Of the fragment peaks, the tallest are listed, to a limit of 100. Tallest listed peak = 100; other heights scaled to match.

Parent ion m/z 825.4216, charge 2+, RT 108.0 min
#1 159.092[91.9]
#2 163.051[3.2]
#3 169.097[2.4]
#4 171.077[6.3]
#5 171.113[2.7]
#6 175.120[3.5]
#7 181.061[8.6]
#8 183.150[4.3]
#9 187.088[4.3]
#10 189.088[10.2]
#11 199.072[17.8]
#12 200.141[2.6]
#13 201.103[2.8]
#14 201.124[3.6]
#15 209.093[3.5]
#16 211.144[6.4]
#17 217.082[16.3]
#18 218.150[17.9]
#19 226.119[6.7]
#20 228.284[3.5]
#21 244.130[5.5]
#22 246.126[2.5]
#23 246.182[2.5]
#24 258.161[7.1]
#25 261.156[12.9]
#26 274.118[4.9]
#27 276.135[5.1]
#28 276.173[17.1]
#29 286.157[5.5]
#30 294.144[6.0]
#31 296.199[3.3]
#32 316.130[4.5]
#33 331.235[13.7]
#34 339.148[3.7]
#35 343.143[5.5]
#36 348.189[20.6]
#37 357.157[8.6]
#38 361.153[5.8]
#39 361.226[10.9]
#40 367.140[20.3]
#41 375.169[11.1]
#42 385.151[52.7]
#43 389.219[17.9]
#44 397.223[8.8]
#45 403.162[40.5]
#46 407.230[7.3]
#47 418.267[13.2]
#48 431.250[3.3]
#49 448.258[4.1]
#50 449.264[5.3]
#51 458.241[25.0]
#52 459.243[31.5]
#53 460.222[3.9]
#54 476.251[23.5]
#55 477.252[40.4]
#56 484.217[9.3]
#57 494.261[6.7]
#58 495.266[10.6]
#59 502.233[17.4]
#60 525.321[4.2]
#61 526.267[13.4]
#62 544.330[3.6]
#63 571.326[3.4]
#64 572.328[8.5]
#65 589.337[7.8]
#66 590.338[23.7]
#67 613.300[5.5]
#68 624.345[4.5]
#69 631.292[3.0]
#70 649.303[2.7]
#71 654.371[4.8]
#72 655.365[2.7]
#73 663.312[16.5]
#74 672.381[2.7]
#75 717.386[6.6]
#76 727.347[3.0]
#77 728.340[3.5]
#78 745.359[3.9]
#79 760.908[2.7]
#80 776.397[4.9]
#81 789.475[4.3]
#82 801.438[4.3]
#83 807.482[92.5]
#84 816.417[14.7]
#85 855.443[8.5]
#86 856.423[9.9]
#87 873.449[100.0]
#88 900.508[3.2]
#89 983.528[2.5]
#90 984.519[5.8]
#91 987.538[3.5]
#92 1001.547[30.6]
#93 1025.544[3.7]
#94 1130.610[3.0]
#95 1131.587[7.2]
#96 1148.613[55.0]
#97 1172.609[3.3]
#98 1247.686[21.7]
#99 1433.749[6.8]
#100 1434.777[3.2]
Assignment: [Acetyl]-SSWVFKPLWESNK
Confidence: 85%
Alternatives: none of these [15%]
Modifications: acetylation on the N-terminus; Monoisotopic mass: 1648.8249 Da; Explained intensity: 56%; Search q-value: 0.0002; Source protein: 30K protein 24 (101735775, H9B457); Location: 131-143; Organism: Bombyx mori; Measured neutral mass: 1648.829 Da
Labelled peaks: 873.449 y7 | 159.092 immonium W | 1148.613 y9 | 385.151 b3-18 | 403.162 b3 | 1001.547 y8 | 1247.686 y10 | 348.189 y3 | 199.072 b2-18 | 502.233 b4 | 276.173 int. FK | 663.312 y5 | 217.082 b2 | 816.417 precursor-18^2+ | 526.267 int. PLWE | 261.156 y2 | 375.169 a3 | 189.088 a2 | 484.217 b4-18 | 397.223 int. PLW | 855.443 y7-18 | 1131.587 y9-17 | 258.161 int. WV-28 | 1433.749 y11 | 717.386 y11^2+ | 211.144 int. PL | 984.519 y8-17 | 613.300 int. PLWES | 244.130 y2-17 | 286.157 int. WV | 776.397 y6 | 274.118 int. SW | 624.345 y10^2+ | 316.130 int. WE | 183.150 int. PL-28 | 525.321 int. KPLW | 987.538 b8 | 1130.610 y9-18 | 727.347 int. PLWESN | 631.292 b5-18 | 760.908 y12^2+ | 649.303 b5 | 246.126 int. SW-28 | 983.528 y8-18

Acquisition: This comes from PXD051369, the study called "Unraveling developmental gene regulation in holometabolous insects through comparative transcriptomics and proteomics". Sample from Bombyx mori. The sample: material: whole animal; time: pupa, day 3 post-pupation; stage: pupa. Cleavage enzyme: trypsin. Instrument: Orbitrap Exploris 480 (fragmentation by HCD).